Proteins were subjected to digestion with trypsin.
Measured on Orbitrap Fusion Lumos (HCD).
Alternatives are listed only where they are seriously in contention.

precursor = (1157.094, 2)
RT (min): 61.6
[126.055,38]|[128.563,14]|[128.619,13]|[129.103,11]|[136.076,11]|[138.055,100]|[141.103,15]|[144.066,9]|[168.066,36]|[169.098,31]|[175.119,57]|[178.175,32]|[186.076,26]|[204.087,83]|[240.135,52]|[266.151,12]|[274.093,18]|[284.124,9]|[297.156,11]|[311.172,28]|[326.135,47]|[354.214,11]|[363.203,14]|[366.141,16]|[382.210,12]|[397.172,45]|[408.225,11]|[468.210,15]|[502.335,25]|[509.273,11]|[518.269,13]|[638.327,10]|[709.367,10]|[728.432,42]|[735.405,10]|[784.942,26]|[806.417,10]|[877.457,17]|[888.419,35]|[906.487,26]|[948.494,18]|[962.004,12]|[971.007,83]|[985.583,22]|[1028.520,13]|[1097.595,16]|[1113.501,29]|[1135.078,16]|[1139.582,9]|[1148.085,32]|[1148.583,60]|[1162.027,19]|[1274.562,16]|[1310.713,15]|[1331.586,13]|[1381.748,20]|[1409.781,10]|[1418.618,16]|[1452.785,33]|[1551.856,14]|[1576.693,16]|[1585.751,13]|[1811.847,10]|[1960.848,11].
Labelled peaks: 175.119: y_1 +R, 502.335: y_4 +LIT, 728.432: y_6 +PE, 985.583: y_8 +TR, 735.405: y_13++, 784.942: y_14++ +V, 906.487: y_16++ +NE, 971.007: y_17++ +E, 1028.520: y_18++ +D, 1585.751: b_15, 1811.847: b_17 +PE, 1097.595: y_9-NH3, 1310.713: y_11-NH3, 1381.748: y_12-NH3, 1452.785: y_13-NH3, 1551.856: y_14-NH3, 962.004: y_17-H2O++, 240.135: b_3-H2O, 1148.085: prec-H2O++, 1148.583: prec-NH3++
First choice: GSLDENEVAANVETRPELITR, 0.90
Molecular formula: C96H161N29O37 | Calculated mass: 2312.1608 Da | Intensity explained: 38% | Bonds covered: 9 of 20 | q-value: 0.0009 | Termini: one end was not made by the enzyme | Residues the ladder does not order: G1-L3, N6-E7, A9-E13, T14-R15, P16-E17, L18-T20